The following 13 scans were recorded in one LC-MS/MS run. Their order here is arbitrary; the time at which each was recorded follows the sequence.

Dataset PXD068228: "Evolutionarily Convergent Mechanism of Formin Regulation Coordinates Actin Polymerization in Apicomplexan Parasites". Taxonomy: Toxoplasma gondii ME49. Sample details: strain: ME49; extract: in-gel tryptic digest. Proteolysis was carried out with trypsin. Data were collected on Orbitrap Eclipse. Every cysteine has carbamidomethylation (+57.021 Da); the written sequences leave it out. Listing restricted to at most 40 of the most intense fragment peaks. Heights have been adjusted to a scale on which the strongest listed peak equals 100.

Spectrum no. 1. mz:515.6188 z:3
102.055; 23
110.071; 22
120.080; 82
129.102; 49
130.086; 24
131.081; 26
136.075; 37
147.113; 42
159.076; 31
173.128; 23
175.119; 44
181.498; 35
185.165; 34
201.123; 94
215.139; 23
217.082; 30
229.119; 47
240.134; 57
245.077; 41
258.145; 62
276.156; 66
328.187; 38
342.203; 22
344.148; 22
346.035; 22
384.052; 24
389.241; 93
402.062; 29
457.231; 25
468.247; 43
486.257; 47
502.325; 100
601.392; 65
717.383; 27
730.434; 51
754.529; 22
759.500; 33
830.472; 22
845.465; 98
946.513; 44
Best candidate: ASVLDITDEVILEK
Est. probability: 99%
Annotated peaks:
* 102.055 = E immonium
* 129.102 = y1-H2O+
* 130.086 = y1-NH3+
* 131.081 = a2+
* 147.113 = y1+
* 159.076 = b2+
* 201.123 = LD-CO internal
* 215.139 = IT internal
* 217.082 = TD internal
* 229.119 = LD internal
* 240.134 = b3-H2O+
* 245.077 = DE internal
* 258.145 = b3+
* 276.156 = y2+
* 328.187 = VLD internal
* 342.203 = LDI internal
* 344.148 = DEV internal
* 389.241 = y3+
* 457.231 = DEVI internal
* 468.247 = b5-H2O+
* 486.257 = b5+
* 502.325 = y4+
* 601.392 = y5+
* 730.434 = y6+
* 845.465 = y7+
* 946.513 = y8+
Retention time: 95.1 min

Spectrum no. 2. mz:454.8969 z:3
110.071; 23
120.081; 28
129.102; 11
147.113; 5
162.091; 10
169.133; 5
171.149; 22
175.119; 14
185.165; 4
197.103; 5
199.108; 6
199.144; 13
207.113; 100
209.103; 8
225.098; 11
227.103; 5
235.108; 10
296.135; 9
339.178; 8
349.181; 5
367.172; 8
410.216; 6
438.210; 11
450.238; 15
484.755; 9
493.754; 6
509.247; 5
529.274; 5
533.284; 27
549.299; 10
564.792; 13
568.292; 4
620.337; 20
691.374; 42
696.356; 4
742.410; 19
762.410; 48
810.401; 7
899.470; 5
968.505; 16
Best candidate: SFAASHAAASLSSR
Est. probability: 99%
Annotated peaks:
* 110.071 = H immonium
* 120.081 = F immonium
* 175.119 = y1+
* 197.103 = SH-CO internal
* 207.113 = a2+
* 209.103 = HA internal
* 225.098 = SH internal
* 235.108 = b2+
* 296.135 = ASH internal
* 349.181 = y3+
* 367.172 = AASH internal
* 450.238 = y9++
* 493.754 = y10++
* 529.274 = y11++
* 549.299 = y5+
* 564.792 = y12++
* 620.337 = y6+
* 691.374 = y7+
* 762.410 = y8+
* 899.470 = y9+
Retention time: 24.8 min

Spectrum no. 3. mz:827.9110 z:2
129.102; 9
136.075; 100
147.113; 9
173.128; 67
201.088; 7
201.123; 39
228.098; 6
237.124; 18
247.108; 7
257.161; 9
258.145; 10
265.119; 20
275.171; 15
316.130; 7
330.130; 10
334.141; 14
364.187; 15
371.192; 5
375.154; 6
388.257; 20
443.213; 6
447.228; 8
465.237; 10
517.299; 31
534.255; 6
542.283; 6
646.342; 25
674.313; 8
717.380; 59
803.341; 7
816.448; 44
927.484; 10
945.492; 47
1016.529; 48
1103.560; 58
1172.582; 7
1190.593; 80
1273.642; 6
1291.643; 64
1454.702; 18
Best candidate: SLYTSSAEVAEELQK
Est. probability: 99%
Annotated peaks:
* 129.102 = y1-H2O+
* 136.075 = Y immonium
* 147.113 = y1+
* 173.128 = a2+
* 201.088 = AE internal
* 201.123 = b2+
* 237.124 = YT-CO internal
* 247.108 = YT-H2O internal
* 257.161 = y2-H2O+
* 258.145 = y2-NH3+
* 265.119 = YT internal
* 275.171 = y2+
* 330.130 = AEE internal
* 364.187 = b3+
* 371.192 = ELQ internal
* 375.154 = SSAE internal
* 388.257 = y3+
* 443.213 = AEEL internal
* 447.228 = b4-H2O+
* 465.237 = b4+
* 517.299 = y4+
* 534.255 = b5-H2O+
* 646.342 = y5+
* 717.380 = y6+
* 816.448 = y7+
* 927.484 = y8-H2O+
* 945.492 = y8+
* 1016.529 = y9+
* 1103.560 = y10+
* 1172.582 = y11-H2O+
* 1190.593 = y11+
* 1291.643 = y12+
* 1454.702 = y13+
Retention time: 70.8 min

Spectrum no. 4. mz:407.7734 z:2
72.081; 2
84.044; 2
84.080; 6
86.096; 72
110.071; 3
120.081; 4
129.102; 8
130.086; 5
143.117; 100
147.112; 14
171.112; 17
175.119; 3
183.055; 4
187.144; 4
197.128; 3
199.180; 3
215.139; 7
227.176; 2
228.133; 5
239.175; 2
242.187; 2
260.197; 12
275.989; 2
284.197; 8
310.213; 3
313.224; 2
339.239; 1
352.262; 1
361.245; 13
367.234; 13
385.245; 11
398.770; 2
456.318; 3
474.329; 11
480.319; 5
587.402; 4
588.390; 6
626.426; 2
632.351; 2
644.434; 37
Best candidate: GLGILTLK
Est. probability: 99%
Annotated peaks:
* 84.080 = K-NH3 immonium
* 86.096 = L/I immonium
* 129.102 = y1-H2O+
* 130.086 = y1-NH3+
* 143.117 = a2+
* 147.112 = y1+
* 171.112 = b2+
* 187.144 = LT-CO internal
* 197.128 = LT-H2O internal
* 199.180 = IL-CO internal
* 215.139 = LT internal
* 227.176 = IL internal
* 228.133 = b3+
* 242.187 = y2-H2O+
* 260.197 = y2+
* 284.197 = LGI internal
* 361.245 = y3+
* 385.245 = GILT internal
* 398.770 = precursor-H2O++
* 456.318 = y4-H2O+
* 474.329 = y4+
* 626.426 = y6-H2O+
* 644.434 = y6+
Retention time: 69.8 min

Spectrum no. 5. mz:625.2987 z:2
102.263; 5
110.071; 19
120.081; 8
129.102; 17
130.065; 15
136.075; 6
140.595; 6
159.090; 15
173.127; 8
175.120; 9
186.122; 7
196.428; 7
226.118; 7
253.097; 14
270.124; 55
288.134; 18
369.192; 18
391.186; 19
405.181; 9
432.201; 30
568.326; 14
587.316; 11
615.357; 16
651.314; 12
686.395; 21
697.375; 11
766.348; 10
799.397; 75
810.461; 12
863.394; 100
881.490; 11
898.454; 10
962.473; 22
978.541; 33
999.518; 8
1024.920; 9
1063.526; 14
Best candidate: WTVPDSEM(ox)LR
Est. probability: 99%
Annotated peaks:
* 159.090 = W immonium
* 175.120 = y1+
* 270.124 = b2-H2O+
* 288.134 = b2+
* 369.192 = b3-H2O+
* 432.201 = y7++
* 587.316 = y5-CH4SO+
* 651.314 = y5+
* 766.348 = y6+
* 799.397 = y7-CH4SO+
* 863.394 = y7+
* 962.473 = y8+
* 999.518 = y9-CH4SO+
* 1063.526 = y9+
Retention time: 59.0 min

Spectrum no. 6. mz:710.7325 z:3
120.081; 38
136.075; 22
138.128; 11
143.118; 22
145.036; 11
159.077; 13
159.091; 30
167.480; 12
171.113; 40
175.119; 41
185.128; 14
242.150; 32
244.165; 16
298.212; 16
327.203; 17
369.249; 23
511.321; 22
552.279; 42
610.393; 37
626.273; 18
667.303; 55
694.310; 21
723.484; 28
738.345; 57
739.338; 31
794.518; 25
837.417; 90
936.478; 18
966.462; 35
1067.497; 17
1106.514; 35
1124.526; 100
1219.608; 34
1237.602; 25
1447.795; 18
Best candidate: VAAALALLAVLGTEVADYVDR
Est. probability: 99%
Annotated peaks:
* 136.075 = Y immonium
* 143.118 = a2+
* 159.077 = GT internal
* 171.113 = b2+
* 175.119 = y1+
* 185.128 = AL internal
* 242.150 = b3+
* 298.212 = LAL internal
* 327.203 = AAAL internal
* 369.249 = ALAL internal
* 552.279 = y4+
* 610.393 = b7+
* 667.303 = y5+
* 723.484 = b8+
* 738.345 = y6+
* 794.518 = b9+
* 837.417 = y7+
* 966.462 = y8+
* 1067.497 = y9+
* 1106.514 = y10-H2O+
* 1124.526 = y10+
* 1219.608 = y11-H2O+
* 1237.602 = y11+
Retention time: 111.8 min

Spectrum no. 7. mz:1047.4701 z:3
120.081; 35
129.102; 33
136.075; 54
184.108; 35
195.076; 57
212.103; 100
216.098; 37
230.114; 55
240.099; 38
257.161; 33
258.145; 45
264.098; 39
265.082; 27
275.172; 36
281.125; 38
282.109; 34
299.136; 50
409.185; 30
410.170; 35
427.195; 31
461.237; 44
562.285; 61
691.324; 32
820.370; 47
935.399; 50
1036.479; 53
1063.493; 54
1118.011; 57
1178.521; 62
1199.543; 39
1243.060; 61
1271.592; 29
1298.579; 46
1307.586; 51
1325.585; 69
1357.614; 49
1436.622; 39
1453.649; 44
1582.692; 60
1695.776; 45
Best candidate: NPSQTQSYYTQFLEQFDKDEETGEQK
Est. probability: 99%
Annotated peaks:
* 120.081 = F immonium
* 129.102 = y1-H2O+
* 136.075 = Y immonium
* 184.108 = a2+
* 195.076 = b2-NH3+
* 212.103 = b2+
* 216.098 = SQ internal
* 230.114 = QT internal
* 257.161 = y2-H2O+
* 258.145 = y2-NH3+
* 275.172 = y2+
* 281.125 = b3-H2O+
* 282.109 = b3-NH3+
* 299.136 = b3+
* 409.185 = b4-H2O+
* 410.170 = b4-NH3+
* 427.195 = b4+
* 461.237 = y4+
* 562.285 = y5+
* 691.324 = y6+
* 820.370 = y7+
* 935.399 = y8+
* 1036.479 = y17++
* 1063.493 = y9+
* 1118.011 = y18++
* 1178.521 = y10+
* 1199.543 = y19++
* 1243.060 = y20++
* 1298.579 = b11+
* 1307.586 = y11-H2O+
* 1325.585 = y11+
* 1357.614 = y22++
* 1436.622 = y12-NH3+
* 1453.649 = y12+
* 1582.692 = y13+
* 1695.776 = y14+
Retention time: 88.5 min

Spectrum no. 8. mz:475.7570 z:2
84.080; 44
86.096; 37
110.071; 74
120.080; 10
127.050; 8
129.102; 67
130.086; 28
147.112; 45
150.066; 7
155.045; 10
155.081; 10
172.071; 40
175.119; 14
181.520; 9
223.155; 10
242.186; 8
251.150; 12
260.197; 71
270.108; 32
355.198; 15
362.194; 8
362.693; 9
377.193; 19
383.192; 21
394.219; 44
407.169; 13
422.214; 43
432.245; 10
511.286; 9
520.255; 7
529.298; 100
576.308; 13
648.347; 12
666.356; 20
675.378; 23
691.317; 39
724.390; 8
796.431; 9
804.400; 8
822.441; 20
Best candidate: GNLHPGDLK
Est. probability: 99%
Annotated peaks:
* 84.080 = K-NH3 immonium
* 86.096 = L/I immonium
* 110.071 = H immonium
* 129.102 = y1-H2O+
* 130.086 = y1-NH3+
* 147.112 = y1+
* 155.045 = b2-NH3+
* 155.081 = PG internal
* 172.071 = b2+
* 223.155 = LH-CO internal
* 242.186 = y2-H2O+
* 251.150 = LH internal
* 260.197 = y2+
* 270.108 = PGD internal
* 383.192 = PGDL internal
* 394.219 = a4+
* 407.169 = HPGD internal
* 422.214 = b4+
* 432.245 = y4+
* 511.286 = y5-H2O+
* 529.298 = y5+
* 648.347 = y6-H2O+
* 666.356 = y6+
* 691.317 = b7+
* 804.400 = b8+
Retention time: 15.2 min

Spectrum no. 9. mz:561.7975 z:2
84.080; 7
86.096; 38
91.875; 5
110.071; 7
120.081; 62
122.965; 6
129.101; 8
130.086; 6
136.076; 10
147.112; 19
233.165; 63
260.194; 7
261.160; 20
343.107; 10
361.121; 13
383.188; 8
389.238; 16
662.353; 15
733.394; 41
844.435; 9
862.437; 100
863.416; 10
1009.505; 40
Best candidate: LFEACILEK
Est. probability: 99%
Annotated peaks:
* 84.080 = K-NH3 immonium
* 86.096 = L/I immonium
* 120.081 = F immonium
* 129.101 = y1-H2O+
* 130.086 = y1-NH3+
* 147.112 = y1+
* 233.165 = a2+
* 261.160 = b2+
* 389.238 = y3+
* 662.353 = y5+
* 733.394 = y6+
* 862.437 = y7+
* 1009.505 = y8+
Retention time: 67.2 min

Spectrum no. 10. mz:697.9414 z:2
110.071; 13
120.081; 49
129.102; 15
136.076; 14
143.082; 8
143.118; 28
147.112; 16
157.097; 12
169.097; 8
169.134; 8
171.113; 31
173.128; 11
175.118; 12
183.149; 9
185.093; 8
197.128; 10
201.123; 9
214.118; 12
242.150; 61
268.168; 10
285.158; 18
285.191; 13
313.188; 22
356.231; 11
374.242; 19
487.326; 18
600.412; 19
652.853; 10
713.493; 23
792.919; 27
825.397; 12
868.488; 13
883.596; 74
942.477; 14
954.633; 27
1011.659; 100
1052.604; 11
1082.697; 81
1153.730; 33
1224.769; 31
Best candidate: AVAAAGAGLLLLGGLK
Est. probability: 99%
Annotated peaks:
* 129.102 = y1-H2O+
* 143.082 = AA internal
* 143.118 = a2+
* 147.112 = y1+
* 171.113 = b2+
* 214.118 = AAA internal
* 242.150 = b3+
* 285.191 = a4+
* 313.188 = b4+
* 356.231 = y4-H2O+
* 374.242 = y4+
* 487.326 = y5+
* 600.412 = y6+
* 713.493 = y7+
* 883.596 = y9+
* 954.633 = y10+
* 1011.659 = y11+
* 1082.697 = y12+
* 1153.730 = y13+
* 1224.769 = y14+
Retention time: 95.8 min

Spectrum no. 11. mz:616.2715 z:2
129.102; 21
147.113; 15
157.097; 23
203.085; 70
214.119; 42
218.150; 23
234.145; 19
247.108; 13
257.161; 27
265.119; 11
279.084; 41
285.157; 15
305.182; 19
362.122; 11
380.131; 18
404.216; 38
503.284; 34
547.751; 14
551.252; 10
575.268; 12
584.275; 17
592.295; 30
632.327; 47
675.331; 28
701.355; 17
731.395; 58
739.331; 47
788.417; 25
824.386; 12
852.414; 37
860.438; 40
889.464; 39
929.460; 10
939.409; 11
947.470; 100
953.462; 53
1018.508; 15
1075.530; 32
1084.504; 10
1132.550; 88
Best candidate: M(ox)MTIM(ox)SAEASK
Est. probability: 85%
Next best: MM(ox)TIM(ox)SAEASK (prob. 10%)
Positional isomers that this scan does not fully resolve.
Annotated peaks (best match):
* 129.102 = y1-H2O+
* 147.113 = y1+
* 234.145 = y2+
* 279.084 = b2+
* 305.182 = y3+
* 362.122 = b3-H2O+
* 380.131 = b3+
* 575.268 = y6-NH3+
* 584.275 = precursor-CH4SO++
* 592.295 = y6+
* 675.331 = y7-CH4SO+
* 739.331 = y7+
* 788.417 = y8-CH4SO+
* 852.414 = y8+
* 889.464 = y9-CH4SO+
* 953.462 = y9+
* 1084.504 = y10+
Probable second peptide in the scan: VGGASEVEVGEAK [z=2] - b2+ 157.097, b3+ 214.119, y2+ 218.150, b4+ 285.157, y4+ 404.216, y5+ 503.284, y6+ 632.327, y7+ 731.395, y8+ 860.438, y9+ 947.470, y10+ 1018.508, y11+ 1075.530, y12+ 1132.550
Retention time: 23.2 min

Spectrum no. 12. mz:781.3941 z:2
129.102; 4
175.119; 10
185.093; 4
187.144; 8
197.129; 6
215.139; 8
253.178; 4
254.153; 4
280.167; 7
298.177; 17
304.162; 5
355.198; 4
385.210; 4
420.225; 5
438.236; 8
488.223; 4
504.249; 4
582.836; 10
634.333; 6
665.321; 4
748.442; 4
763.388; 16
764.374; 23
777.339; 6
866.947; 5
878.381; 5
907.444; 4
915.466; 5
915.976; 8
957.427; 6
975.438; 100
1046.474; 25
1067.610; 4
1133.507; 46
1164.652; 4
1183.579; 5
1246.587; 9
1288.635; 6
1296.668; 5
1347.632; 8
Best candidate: ITTLSAPTSGEAEER
Est. probability: 90%
Annotated peaks:
* 175.119 = y1+
* 187.144 = a2+
* 197.129 = b2-H2O+
* 215.139 = b2+
* 298.177 = b3-H2O+
* 304.162 = y2+
* 488.223 = y9++
* 665.321 = y13-H2O++
* 777.339 = y7+
* 878.381 = y8+
* 957.427 = y9-H2O+
* 975.438 = y9+
* 1046.474 = y10+
* 1133.507 = y11+
* 1246.587 = y12+
* 1347.632 = y13+
Retention time: 38.3 min

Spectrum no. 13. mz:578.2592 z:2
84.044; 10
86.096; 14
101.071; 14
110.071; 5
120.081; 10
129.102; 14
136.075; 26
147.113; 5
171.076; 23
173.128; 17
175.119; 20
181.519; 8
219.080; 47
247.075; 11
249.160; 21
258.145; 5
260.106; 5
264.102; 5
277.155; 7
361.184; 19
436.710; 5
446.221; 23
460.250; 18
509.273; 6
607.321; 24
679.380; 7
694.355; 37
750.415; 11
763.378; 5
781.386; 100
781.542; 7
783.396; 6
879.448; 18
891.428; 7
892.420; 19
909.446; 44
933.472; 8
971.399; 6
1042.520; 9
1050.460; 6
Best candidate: DMQSSFVADR
Est. probability: 99%
Annotated peaks:
* 84.044 = Q-NH3 immonium
* 101.071 = Q immonium
* 120.081 = F immonium
* 175.119 = y1+
* 219.080 = a2+
* 247.075 = b2+
* 260.106 = MQ internal
* 361.184 = y3+
* 446.221 = y8-H2O++
* 460.250 = y4+
* 607.321 = y5+
* 694.355 = y6+
* 763.378 = y7-H2O+
* 781.386 = y7+
* 891.428 = y8-H2O+
* 892.420 = y8-NH3+
* 909.446 = y8+
Retention time: 41.3 min